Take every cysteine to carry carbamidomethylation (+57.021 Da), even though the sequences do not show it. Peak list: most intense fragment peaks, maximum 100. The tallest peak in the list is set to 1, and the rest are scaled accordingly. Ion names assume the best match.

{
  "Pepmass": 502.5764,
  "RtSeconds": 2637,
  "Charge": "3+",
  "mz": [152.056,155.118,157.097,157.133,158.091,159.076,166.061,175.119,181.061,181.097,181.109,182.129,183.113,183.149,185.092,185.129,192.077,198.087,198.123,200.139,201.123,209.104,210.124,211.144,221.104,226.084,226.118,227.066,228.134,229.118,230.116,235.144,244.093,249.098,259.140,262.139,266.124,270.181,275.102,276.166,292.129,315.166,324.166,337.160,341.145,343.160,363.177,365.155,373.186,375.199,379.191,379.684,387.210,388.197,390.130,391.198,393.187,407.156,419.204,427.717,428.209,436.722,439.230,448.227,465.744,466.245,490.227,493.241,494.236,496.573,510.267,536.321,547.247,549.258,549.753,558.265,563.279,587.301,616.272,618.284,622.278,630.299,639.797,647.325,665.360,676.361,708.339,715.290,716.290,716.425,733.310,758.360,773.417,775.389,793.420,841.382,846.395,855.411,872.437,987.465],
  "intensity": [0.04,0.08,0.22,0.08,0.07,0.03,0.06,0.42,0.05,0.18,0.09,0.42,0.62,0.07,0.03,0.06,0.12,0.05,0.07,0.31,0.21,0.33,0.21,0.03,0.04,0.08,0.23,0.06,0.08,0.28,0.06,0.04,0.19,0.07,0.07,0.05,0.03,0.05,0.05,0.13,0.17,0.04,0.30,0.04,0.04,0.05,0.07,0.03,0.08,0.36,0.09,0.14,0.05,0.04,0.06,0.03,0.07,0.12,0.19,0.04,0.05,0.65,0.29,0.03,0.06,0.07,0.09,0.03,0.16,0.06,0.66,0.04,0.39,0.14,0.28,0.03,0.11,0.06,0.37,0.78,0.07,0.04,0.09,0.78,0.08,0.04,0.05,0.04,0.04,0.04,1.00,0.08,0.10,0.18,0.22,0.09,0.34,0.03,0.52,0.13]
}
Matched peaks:
175.12  y1
276.17  y2
439.23  y3
510.27  y4
647.33  y5
324.17  y5 2+
775.39  y6
388.20  y6 2+
872.44  y7
436.72  y7 2+
987.47  y8
494.24  y8 2+
558.27  y9 2+
639.80  y10 2+
228.13  b2
391.20  b3
158.09  y1-NH3
259.14  y2-NH3
493.24  y4-NH3
630.30  y5-NH3
758.36  y6-NH3
379.19  y6-H2O 2+
379.68  y6-NH3 2+
855.41  y7-NH3
427.72  y7-H2O 2+
428.21  y7-NH3 2+
549.26  y9-H2O 2+
549.75  y9-NH3 2+
210.12  b2-H2O
373.19  b3-H2O
616.27  b5-H2O
841.38  b7-H2O
200.14  a2
496.57  precursor-H2O 3+
181.11  internal HA-CO
198.12  internal PQ-CO
209.10  internal HA
226.12  internal PQ
244.09  internal QD
266.12  internal QH
292.13  internal YQ
337.16  internal QHA
341.15  internal QDP
363.18  internal PQH
407.16  internal YQD
Leading candidate: QVYQDPQHAYTR, 0.99
Theoretical neutral mass: 1504.7059 Da | Mass error: +1.0 ppm | Matched intensity: 51% | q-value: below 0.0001 | From protein: Oligopeptide ABC transporter, ATP-binding protein (SPO1213, Q5LU45) | Protein positions: 520-531 | Protein's organism: Ruegeria pomeroyi
Probable second peptide in the scan: GVIDAGDAER (2+, m/z 501.75): b2 157.10, b3 270.18, y3 375.20, y4 490.23, y5 547.25, y6 618.28, y7 733.31, y8 846.40

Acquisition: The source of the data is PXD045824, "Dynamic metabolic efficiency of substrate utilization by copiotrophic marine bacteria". Organisms in this study: Alteromonas macleodii and Ruegeria pomeroyi DSS-3. Sample conditions: strain: DSS-3; material: cells; medium: glucose + acetate. The digestion used trypsin. Mass spectrometer: Orbitrap Fusion.